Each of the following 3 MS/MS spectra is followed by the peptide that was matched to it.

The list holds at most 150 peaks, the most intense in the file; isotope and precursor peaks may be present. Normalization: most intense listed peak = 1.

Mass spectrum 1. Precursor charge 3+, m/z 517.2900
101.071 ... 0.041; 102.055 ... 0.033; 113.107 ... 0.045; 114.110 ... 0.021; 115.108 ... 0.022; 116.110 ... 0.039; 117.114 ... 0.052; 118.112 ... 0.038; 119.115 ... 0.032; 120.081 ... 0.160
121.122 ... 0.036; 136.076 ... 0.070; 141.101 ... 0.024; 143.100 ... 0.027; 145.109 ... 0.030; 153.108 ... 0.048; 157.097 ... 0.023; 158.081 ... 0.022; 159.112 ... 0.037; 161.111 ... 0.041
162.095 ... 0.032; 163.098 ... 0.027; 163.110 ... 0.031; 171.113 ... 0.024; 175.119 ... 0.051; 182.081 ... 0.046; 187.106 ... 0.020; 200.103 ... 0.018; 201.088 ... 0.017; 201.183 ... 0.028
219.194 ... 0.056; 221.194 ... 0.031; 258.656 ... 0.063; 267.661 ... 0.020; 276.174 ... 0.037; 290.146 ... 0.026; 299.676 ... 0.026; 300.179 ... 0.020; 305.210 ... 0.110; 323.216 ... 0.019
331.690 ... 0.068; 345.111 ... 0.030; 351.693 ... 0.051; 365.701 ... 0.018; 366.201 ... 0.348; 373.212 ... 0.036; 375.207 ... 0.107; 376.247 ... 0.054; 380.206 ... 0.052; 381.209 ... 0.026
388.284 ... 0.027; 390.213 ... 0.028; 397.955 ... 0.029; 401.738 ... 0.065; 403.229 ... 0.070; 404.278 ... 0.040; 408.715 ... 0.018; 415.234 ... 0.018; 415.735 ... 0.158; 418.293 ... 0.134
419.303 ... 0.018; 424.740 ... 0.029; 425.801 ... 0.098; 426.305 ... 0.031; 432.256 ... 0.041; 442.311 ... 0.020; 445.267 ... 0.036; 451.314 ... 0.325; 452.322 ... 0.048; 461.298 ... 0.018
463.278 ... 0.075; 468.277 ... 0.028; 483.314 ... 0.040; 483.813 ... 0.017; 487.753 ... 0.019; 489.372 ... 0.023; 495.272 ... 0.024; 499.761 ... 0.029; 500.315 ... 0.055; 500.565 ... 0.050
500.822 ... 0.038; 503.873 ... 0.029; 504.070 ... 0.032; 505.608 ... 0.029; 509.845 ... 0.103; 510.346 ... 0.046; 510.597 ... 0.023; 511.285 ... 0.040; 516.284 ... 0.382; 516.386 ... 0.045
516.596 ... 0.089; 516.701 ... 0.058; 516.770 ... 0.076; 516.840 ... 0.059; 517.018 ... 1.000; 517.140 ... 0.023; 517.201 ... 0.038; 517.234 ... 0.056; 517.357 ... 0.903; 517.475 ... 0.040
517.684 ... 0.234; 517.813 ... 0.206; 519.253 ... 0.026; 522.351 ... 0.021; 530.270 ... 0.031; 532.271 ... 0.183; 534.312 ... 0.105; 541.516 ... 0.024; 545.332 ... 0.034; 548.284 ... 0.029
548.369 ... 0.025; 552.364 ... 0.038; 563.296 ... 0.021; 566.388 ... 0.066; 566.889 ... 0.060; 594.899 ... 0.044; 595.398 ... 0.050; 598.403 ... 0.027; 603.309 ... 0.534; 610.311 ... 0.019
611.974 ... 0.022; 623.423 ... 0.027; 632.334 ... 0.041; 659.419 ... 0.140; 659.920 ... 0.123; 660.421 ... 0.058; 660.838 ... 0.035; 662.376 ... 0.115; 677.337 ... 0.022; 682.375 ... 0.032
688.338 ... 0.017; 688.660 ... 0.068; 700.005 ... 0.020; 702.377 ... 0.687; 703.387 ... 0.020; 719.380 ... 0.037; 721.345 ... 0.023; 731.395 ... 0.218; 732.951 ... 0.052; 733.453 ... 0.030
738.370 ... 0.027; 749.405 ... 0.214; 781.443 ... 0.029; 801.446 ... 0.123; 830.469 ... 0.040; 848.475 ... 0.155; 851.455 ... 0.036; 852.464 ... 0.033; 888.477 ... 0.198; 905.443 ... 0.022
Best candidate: [iTRAQ8plex]-ASAQSVVAELDR
Probability correct: 0.99
Formula: C58[13C]7H112N19[15N]O23 | Bond coverage: 11 of 11 | Protein match: Carboxy-lyase (PHATRDRAFT_56476, B7G2T9) | Order not fixed by the main ion series: none
Peaks accounted for: 175.119 y1, 290.146 y2, 403.229 y3, 532.271 y4, 603.309 y5, 702.377 y6, 351.693 y6 2+, 801.446 y7, 888.477 y8, 376.247 b1, 463.278 b2, 534.312 b3, 662.376 b4, 749.405 b5, 848.475 b6, 499.761 y9-H2O 2+, 445.267 b2-H2O, 731.395 b5-H2O, 830.469 b6-H2O, 511.285 precursor-H2O 3+, 159.112 SV-CO internal, 171.113 VA internal, 187.106 SV internal, 200.103 AQ internal, 201.088 AE internal, 101.071 imm Q, 102.055 imm E, 305.210 tag ion, 113.107 tag reporter, 114.110 tag reporter, 115.108 tag reporter, 116.110 tag reporter, 117.114 tag reporter, 118.112 tag reporter, 119.115 tag reporter, 121.122 tag reporter

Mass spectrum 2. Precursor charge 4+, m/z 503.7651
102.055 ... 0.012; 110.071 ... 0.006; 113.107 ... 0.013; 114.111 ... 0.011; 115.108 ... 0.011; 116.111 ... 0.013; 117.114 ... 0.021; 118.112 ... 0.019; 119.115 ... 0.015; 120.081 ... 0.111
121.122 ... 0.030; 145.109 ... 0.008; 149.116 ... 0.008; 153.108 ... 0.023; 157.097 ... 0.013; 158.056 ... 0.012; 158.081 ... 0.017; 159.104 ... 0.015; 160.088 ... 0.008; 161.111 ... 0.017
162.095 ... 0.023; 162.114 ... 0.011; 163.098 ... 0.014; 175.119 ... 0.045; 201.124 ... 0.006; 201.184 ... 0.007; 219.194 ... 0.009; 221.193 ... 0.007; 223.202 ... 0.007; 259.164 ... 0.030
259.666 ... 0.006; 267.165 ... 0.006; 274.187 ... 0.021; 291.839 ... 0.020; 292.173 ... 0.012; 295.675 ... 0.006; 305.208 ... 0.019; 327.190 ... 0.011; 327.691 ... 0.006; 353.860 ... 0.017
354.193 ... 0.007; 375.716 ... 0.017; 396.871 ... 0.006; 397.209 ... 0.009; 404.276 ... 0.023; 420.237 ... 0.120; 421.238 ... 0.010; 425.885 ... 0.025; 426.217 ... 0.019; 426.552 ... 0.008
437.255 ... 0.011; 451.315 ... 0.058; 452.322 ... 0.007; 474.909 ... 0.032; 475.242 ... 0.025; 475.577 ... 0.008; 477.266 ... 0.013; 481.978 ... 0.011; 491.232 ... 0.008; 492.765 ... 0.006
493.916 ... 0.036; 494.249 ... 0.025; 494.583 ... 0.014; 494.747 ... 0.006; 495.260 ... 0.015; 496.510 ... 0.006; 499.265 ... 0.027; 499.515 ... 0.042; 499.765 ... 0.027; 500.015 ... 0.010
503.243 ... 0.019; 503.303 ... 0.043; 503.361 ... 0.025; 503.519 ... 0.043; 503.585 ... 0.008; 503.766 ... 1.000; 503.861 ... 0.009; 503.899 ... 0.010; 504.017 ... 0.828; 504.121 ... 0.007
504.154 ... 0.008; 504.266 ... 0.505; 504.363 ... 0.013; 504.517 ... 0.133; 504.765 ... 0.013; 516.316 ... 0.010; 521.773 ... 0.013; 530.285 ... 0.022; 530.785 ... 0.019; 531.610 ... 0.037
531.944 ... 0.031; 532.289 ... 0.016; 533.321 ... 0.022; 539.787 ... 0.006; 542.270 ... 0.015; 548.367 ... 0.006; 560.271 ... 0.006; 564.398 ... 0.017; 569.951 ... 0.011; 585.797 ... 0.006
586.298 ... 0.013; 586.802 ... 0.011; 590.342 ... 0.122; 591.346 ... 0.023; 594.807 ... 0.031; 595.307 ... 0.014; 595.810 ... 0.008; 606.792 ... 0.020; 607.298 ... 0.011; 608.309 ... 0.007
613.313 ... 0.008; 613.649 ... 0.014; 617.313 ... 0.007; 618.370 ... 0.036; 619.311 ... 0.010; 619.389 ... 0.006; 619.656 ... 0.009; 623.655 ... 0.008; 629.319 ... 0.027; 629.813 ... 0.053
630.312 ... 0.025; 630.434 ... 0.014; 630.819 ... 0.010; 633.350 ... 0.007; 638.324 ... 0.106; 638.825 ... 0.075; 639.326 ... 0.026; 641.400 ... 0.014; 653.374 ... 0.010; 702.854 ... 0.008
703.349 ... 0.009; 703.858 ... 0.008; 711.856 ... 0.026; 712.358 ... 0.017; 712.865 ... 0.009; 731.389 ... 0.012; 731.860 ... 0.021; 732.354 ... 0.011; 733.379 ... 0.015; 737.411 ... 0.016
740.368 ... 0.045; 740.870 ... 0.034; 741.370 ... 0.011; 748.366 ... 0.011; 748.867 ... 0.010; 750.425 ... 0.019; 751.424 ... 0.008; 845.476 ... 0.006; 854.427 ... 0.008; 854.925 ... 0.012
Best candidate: [iTRAQ8plex]-DLGFSEADRAESVRR
Probability correct: 0.99
Formula: C77[13C]7H138N27[15N]O29 | Bond coverage: 9 of 14 | Protein match: Uncharacterized protein (PHATRDRAFT_19901, B7FXQ3) | Order not fixed by the main ion series: A7-D8, R9-E11, S12-R14
Peaks accounted for: 175.119 y1, 259.164 y4 2+, 437.255 y7 2+, 291.839 y7 3+, 530.285 y9 2+, 353.860 y9 3+, 594.807 y10 2+, 396.871 y10 3+, 638.324 y11 2+, 425.885 y11 3+, 711.856 y12 2+, 474.909 y12 3+, 740.368 y13 2+, 493.916 y13 3+, 531.610 y14 3+, 420.237 b1, 533.321 b2, 590.342 b3, 737.411 b4, 748.366 b11 2+, 613.313 b14 3+, 521.773 y9-NH3 2+, 585.797 y10-H2O 2+, 586.298 y10-NH3 2+, 629.319 y11-H2O 2+, 629.813 y11-NH3 2+, 702.854 y12-H2O 2+, 703.349 y12-NH3 2+, 731.860 y13-NH3 2+, 499.265 precursor-H2O 4+, 499.515 precursor-NH3 4+, 503.766 precursor 4+, 102.055 imm E, 113.107 tag reporter, 114.111 tag reporter, 115.108 tag reporter, 116.111 tag reporter, 117.114 tag reporter, 118.112 tag reporter, 119.115 tag reporter, 121.122 tag reporter, 259.666 y4 2+ iso1, 292.173 y7 3+ iso1, 354.193 y9 3+ iso1, 421.238 b1 iso1, 426.217 y11 3+ iso1, 426.552 y11 3+ iso2, 475.242 y12 3+ iso1, 475.577 y12 3+ iso2, 494.249 y13 3+ iso1, 494.583 y13 3+ iso2, 499.765 precursor-NH3 4+ iso1, 500.015 precursor-NH3 4+ iso2, 504.017 precursor 4+ iso1, 504.266 precursor 4+ iso2, 504.517 precursor 4+ iso3, 530.785 y9 2+ iso1, 531.944 y14 3+ iso1, 586.802 y10-NH3 2+ iso1, 591.346 b3 iso1, 595.307 y10 2+ iso1, 595.810 y10 2+ iso2, 613.649 b14 3+ iso1, 630.312 y11-NH3 2+ iso1, 630.819 y11-NH3 2+ iso2, 638.825 y11 2+ iso1, 639.326 y11 2+ iso2, 712.358 y12 2+ iso1, 712.865 y12 2+ iso2, 740.870 y13 2+ iso1, 741.370 y13 2+ iso2, 748.867 b11 2+ iso1

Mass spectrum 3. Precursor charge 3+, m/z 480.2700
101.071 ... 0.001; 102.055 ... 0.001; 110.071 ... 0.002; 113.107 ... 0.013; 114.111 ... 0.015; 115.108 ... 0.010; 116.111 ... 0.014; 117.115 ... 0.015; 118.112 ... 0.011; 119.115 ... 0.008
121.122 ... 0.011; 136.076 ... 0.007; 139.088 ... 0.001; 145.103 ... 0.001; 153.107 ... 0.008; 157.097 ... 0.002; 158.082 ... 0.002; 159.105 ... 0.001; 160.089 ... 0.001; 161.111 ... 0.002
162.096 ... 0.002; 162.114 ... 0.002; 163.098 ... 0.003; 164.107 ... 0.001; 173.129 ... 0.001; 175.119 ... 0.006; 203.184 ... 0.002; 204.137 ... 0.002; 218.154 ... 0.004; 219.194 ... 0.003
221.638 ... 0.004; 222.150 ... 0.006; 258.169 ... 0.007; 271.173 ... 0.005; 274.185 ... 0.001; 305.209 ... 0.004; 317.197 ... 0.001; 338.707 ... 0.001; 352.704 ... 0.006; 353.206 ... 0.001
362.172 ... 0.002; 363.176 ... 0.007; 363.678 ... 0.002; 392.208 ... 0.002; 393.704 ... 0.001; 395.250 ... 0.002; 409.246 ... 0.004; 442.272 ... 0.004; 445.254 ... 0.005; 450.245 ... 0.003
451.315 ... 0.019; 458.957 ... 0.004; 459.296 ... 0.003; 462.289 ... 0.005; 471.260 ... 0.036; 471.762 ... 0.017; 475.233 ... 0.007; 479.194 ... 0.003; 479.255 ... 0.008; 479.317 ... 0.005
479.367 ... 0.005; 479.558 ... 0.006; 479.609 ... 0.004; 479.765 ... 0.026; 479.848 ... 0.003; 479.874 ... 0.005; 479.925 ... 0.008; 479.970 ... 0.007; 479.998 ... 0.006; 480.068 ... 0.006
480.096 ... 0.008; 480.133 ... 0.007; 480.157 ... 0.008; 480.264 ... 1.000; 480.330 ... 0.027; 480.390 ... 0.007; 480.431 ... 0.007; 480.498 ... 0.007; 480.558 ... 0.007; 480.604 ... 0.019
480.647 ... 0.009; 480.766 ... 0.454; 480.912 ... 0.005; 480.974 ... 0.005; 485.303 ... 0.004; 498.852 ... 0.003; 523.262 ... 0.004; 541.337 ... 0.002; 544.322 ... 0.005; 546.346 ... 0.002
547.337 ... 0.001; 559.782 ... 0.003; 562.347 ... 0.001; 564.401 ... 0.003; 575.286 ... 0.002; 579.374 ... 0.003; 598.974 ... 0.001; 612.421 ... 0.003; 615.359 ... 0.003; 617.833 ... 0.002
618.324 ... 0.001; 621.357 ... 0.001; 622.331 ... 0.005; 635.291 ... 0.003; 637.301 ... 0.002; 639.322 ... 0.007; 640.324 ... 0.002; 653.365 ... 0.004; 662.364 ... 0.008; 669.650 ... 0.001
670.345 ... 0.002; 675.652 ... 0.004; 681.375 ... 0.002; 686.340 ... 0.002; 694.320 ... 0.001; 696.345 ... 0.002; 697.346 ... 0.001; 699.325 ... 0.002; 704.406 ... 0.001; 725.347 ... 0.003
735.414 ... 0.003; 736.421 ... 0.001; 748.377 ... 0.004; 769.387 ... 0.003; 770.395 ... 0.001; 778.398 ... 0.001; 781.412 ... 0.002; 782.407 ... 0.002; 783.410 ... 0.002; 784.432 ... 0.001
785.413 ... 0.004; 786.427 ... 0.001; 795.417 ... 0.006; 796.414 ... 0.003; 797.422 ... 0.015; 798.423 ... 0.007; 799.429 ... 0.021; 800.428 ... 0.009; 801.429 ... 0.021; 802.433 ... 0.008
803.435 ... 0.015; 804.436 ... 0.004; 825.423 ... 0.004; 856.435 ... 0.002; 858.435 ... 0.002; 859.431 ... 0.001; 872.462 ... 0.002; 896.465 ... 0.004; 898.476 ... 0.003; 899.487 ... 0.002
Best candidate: [iTRAQ8plex]-HVYLVSGGFR
Probability correct: 0.90
Formula: C60[13C]7H103N18[15N]O16 | Bond coverage: 6 of 9 | Protein match: phosphoserine phosphatase (PTTT1_LOCUS46001, A0A8J9TCF7) | Order not fixed by the main ion series: S6-F9
Peaks accounted for: 175.119 y1, 523.262 y5, 622.331 y6, 735.414 y7, 898.476 y8, 442.272 b1, 221.638 b1 2+, 541.337 b2, 271.173 b2 2+, 704.406 b3, 352.704 b3 2+, 409.246 b4 2+, 110.071 imm H, 136.076 imm Y, 113.107 tag reporter, 114.111 tag reporter, 115.108 tag reporter, 116.111 tag reporter, 117.115 tag reporter, 118.112 tag reporter, 119.115 tag reporter, 121.122 tag reporter, 353.206 b3 2+ iso1, 736.421 y7 iso1, 899.487 y8 iso1

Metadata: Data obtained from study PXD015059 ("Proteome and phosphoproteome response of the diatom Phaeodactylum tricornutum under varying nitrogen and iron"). The sample was obtained from Phaeodactylum tricornutum. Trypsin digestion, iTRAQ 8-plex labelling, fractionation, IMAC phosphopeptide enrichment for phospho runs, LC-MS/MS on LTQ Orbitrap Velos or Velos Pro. Digestion of the proteins employed trypsin. Acquisition was done on LTQ Orbitrap Velos.